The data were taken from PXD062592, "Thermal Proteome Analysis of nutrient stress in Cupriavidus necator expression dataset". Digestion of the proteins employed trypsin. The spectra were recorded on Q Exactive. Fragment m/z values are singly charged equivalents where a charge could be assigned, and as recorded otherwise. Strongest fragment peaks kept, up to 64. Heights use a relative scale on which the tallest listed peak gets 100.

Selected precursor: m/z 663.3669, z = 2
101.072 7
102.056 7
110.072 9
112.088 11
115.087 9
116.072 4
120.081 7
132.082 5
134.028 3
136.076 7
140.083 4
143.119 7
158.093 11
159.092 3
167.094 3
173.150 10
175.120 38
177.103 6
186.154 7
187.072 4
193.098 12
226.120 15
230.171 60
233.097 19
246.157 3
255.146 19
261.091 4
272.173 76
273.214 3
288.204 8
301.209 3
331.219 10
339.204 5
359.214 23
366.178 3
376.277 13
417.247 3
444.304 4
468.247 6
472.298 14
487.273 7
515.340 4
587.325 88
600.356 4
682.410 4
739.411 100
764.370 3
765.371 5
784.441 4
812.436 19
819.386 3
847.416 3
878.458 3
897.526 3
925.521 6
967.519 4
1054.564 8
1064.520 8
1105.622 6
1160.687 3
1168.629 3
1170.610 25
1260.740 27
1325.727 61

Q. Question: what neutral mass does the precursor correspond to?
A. With 1.00728 as the proton mass, (m/z − 1.00728) × 2 = 1324.719 Da.

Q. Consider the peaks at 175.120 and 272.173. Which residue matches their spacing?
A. They sit 97.053 apart, and that matches proline (P) (residue mass 97.053).

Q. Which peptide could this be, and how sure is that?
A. {"[TMT6plex]-ELDPQIEPR": "99%"}

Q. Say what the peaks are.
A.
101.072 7 immonium Q
102.056 7 immonium E
110.072 9 unassigned
112.088 11 immonium R-NH3
115.087 9 unassigned
116.072 4 unassigned
120.081 7 unassigned
132.082 5 unassigned
134.028 3 unassigned
136.076 7 unassigned
140.083 4 unassigned
143.119 7 unassigned
158.093 11 y1-NH3
159.092 3 unassigned
167.094 3 unassigned
173.150 10 unassigned
175.120 38 y1
177.103 6 unassigned
186.154 7 unassigned
187.072 4 unassigned
193.098 12 unassigned
226.120 15 internal PQ
230.171 60 intact tag
233.097 19 unassigned
246.157 3 unassigned
255.146 19 y2-NH3
261.091 4 unassigned
272.173 76 y2
273.214 3 unassigned
288.204 8 unassigned
301.209 3 unassigned
331.219 10 a1
339.204 5 internal PQI
359.214 23 b1
366.178 3 unassigned
376.277 13 unassigned
417.247 3 unassigned
444.304 4 a2
468.247 6 internal PQIE
472.298 14 b2
487.273 7 unassigned
515.340 4 unassigned
587.325 88 b3
600.356 4 unassigned
682.410 4 unassigned
739.411 100 y6
764.370 3 unassigned
765.371 5 unassigned
784.441 4 a5
812.436 19 b5
819.386 3 unassigned
847.416 3 unassigned
878.458 3 unassigned
897.526 3 a6
925.521 6 b6
967.519 4 y8
1054.564 8 b7
1064.520 8 unassigned
1105.622 6 unassigned
1160.687 3 unassigned
1168.629 3 unassigned
1170.610 25 unassigned
1260.740 27 unassigned
1325.727 61 parent